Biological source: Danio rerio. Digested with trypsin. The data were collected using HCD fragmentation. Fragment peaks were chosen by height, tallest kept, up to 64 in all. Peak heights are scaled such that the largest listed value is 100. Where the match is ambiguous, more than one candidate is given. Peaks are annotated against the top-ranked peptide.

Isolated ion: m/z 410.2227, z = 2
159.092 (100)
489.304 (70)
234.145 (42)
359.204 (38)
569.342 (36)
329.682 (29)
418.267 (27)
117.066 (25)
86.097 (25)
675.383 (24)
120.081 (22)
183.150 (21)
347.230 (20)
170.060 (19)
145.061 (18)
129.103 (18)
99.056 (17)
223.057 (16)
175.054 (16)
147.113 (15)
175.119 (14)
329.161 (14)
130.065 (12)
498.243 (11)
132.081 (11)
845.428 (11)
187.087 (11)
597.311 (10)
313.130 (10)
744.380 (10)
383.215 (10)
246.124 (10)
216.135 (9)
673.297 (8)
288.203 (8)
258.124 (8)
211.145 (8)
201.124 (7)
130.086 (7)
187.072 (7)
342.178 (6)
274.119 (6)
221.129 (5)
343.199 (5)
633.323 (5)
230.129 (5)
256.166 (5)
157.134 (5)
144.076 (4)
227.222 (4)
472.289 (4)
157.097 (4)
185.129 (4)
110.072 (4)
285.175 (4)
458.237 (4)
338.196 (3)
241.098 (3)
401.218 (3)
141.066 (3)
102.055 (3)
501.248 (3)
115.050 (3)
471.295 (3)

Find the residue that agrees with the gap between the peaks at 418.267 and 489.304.
Here the gap is 71.037, a match for alanine (A) with its residue mass of 71.037.

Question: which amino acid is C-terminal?
Lysine (K).

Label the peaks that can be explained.
147.113 [y1 +K], 234.145 [y2 +S], 347.230 [y3 +L], 418.267 [y4 +A], 489.304 [y5 +A], 675.383 [y6 +W], 338.196 [y6++], 145.061 [b2 +GS], 129.103 [y1-H2O], 130.086 [y1-NH3], 216.135 [y2-H2O], 201.124 [y4-NH3++], 471.295 [y5-H2O], 329.682 [y6-NH3++], 313.130 [b3-H2O], 117.066 [a2], 401.218 [prec-H2O++], 157.134 [internal AL-CO], 185.129 [internal AL], 230.129 [internal WA-CO], 246.124 [internal SW-CO], 256.166 [internal AAL], 258.124 [internal WA], 274.119 [internal SW], 329.161 [internal WAA], 343.199 [internal AALS], 86.097 [Imm-L/I], 159.092 [Imm-W]

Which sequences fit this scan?
GSWAALSK
Match confidence: secure
Another precursor seems to contribute: VGEVTFVDAHR, 3+, precursor 410.55. Ions: 157.097 [b2], 175.119 [y1], 383.215 [y3], 498.243 [y4], 597.311 [y5], 633.323 [b6], 744.380 [y6], 845.428 [y7]